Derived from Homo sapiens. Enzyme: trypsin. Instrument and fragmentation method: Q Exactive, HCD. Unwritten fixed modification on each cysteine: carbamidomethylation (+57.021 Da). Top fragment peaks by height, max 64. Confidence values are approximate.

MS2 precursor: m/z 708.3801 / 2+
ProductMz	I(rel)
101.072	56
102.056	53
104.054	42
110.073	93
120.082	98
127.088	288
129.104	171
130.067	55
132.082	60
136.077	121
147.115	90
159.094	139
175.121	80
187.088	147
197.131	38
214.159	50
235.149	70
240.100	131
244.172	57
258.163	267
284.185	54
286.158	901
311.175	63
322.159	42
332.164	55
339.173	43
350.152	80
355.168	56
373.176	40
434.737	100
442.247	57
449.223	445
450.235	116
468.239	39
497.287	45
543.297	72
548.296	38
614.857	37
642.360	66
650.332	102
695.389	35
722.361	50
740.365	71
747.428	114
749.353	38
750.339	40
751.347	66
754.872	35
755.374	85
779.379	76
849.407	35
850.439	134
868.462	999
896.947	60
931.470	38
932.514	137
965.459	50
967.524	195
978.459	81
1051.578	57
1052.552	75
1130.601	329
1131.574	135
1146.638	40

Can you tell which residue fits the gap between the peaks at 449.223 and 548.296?
The peaks are 99.073 apart, matching valine (V) with residue mass 99.068.

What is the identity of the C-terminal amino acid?
Lysine, K.

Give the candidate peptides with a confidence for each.
VWYVPEVTGTHK
P(correct): 99%
Not ruled out: nothing close

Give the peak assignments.
y1 (147.115), y4 (442.247), y5 (543.297), y6 (642.360), y8 (868.462), y8^2 (434.737), y9 (967.524), y10 (1130.601), b2 (286.158), b3 (449.223), b4 (548.296), y1-H2O (129.104), y8-H2O (850.439), y11-NH3^2 (650.332), a2 (258.163), int. VP (197.131), int. WY-CO (322.159), int. WY (350.152), imm(E) (102.056), imm(H) (110.073), imm(Y) (136.077), imm(W) (159.094)

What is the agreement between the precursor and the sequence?
The mass error is +14.9 ppm, as the calculated m/z is 708.3695.

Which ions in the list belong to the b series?
b2, b3 and b4.

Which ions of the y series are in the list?
y1, y4, y5, y6, y8, y9 and y10.